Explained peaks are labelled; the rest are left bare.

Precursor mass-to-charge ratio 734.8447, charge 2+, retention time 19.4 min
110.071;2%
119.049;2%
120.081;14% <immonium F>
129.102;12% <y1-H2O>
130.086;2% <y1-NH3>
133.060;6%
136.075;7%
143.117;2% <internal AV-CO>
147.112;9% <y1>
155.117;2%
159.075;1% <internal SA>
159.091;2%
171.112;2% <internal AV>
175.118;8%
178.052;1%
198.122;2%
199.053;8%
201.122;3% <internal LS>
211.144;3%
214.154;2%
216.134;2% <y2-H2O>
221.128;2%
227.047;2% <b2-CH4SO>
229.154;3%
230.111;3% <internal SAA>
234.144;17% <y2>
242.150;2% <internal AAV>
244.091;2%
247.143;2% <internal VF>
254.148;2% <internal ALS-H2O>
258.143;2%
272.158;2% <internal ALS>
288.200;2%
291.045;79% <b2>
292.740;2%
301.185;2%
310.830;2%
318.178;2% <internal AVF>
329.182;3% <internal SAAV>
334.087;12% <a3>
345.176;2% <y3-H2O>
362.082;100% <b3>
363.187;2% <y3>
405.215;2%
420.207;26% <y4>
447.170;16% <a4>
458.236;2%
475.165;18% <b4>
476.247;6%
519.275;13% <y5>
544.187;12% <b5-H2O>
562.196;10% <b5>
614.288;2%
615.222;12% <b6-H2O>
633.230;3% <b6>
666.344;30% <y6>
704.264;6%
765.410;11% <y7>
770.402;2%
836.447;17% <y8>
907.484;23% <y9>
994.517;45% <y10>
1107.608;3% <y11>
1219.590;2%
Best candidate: C(+39.99)M(+15.99)ALSAAVFVGESK
Certainty: 0.90
Lower-ranked matches: none found
Mods: cyclised carbamidomethylation on C1 and oxidation on M2
Theoretical neutral mass: 1467.6738 Da
Mass error: +0.7 ppm
Share of listed intensity explained: 87%
Cleavages seen: 12 of 13
Neutral mass: 1467.675 Da

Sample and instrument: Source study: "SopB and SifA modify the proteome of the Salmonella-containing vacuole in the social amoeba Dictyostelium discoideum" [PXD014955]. Species listed for the study: Dictyostelium discoideum and Salmonella enterica subsp. enterica serovar Typhimurium str. 14028S. Sample details: fraction: gel slice 7. For digestion, trypsin was used. Mass spectrometer Q Exactive, fragmentation HCD.